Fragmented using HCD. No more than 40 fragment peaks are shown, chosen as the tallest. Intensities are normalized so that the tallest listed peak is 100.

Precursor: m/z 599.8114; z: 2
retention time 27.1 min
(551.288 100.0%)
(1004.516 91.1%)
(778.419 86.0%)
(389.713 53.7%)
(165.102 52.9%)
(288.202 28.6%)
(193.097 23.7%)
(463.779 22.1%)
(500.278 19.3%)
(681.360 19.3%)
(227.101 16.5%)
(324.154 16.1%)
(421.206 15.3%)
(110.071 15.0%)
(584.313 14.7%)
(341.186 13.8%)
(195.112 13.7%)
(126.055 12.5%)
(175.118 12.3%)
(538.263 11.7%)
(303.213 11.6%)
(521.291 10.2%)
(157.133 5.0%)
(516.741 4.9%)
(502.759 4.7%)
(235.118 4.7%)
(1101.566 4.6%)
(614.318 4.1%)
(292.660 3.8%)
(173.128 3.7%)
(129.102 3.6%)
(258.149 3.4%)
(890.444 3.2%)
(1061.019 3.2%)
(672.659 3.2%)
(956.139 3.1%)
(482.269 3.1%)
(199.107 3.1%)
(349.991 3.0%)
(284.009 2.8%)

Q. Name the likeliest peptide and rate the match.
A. PPPEPPPPSQR
Certainty: 0.99
Runners-up: nothing close

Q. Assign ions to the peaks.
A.
175.12: y1
195.11: b2
199.11: int(PE-CO)
227.10: int(PE)
292.66: y5^2+
324.15: int(PPE)
341.19: y6^2+
389.71: y7^2+
421.21: b4
502.76: y9^2+
551.29: y10^2+
584.31: y5
681.36: y6
778.42: y7
1004.52: y9
1101.57: y10

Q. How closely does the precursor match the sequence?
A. From the calculated m/z, 599.8144, an error of -5.0 ppm follows.

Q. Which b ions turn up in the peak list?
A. b2 and b4.

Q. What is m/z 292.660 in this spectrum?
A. That's y5^2+ at m/z 292.660, in other words the last 5 residues (PPSQR), charge 2+.

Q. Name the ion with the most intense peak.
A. m/z 551.288 is labelled y10^2+, which refers to the last 10 residues (PPEPPPPSQR), charge 2+.